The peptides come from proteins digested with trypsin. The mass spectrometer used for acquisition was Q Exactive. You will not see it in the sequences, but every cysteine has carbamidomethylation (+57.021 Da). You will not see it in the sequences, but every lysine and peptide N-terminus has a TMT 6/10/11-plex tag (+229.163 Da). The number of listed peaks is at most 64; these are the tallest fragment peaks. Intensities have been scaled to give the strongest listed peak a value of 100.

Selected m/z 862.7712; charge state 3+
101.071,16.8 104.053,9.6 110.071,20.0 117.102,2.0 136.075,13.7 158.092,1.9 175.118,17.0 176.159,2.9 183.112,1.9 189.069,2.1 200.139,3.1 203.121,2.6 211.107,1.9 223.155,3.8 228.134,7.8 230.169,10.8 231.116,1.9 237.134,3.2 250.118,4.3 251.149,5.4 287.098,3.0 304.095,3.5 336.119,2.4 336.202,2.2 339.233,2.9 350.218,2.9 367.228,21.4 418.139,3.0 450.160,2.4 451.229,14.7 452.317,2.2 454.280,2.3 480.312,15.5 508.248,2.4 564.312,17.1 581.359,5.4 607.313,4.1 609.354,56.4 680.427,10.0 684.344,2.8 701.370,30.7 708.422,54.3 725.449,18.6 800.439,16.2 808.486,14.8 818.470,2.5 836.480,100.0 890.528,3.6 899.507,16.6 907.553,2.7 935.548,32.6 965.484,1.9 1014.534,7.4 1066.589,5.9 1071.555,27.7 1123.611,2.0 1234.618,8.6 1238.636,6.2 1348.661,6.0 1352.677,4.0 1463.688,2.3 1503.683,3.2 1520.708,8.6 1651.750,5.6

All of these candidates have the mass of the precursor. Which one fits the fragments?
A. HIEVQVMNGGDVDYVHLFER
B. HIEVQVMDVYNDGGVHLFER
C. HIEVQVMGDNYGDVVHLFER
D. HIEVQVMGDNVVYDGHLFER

Answer: C
Matched b and y ion counts: 14 for A, 14 for B, 23 for C and 19 for D.

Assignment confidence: 99%
Identified fragments: 101.071 -> Imm-Q; 104.053 -> Imm-M; 110.071 -> Imm-H; 136.075 -> Imm-Y; 158.092 -> y1-NH3; 175.118 -> y1; 189.069 -> MG internal; 200.139 -> VQ-CO internal; 203.121 -> VM-CO internal; 223.155 -> HL-CO internal; 228.134 -> VQ internal; 230.169 -> tag ion; 231.116 -> VM internal; 237.134 -> VH internal; 251.149 -> HL internal; 287.098 -> GDN internal; 304.095 -> MGD internal; 336.119 -> YGD internal; 336.202 -> VVH internal; 339.233 -> a1; 350.218 -> VHL internal; 367.228 -> b1; 418.139 -> MGDN internal; 450.160 -> GDNY internal; 451.229 -> y3; 452.317 -> a2; 480.312 -> b2; 564.312 -> y4; 581.359 -> a3; 609.354 -> b3; 680.427 -> a4; 684.344 -> y5-NH3; 701.370 -> y5; 708.422 -> b4; 800.439 -> y6; 808.486 -> a5; 818.470 -> b5-H2O; 836.480 -> b5; 899.507 -> y7; 907.553 -> a6; 935.548 -> b6; 1014.534 -> y8; 1066.589 -> b7; 1071.555 -> y9; 1123.611 -> b8; 1234.618 -> y10; 1238.636 -> b9; 1348.661 -> y11; 1352.677 -> b10; 1463.688 -> y12; 1503.683 -> y13-NH3; 1520.708 -> y13; 1651.750 -> y14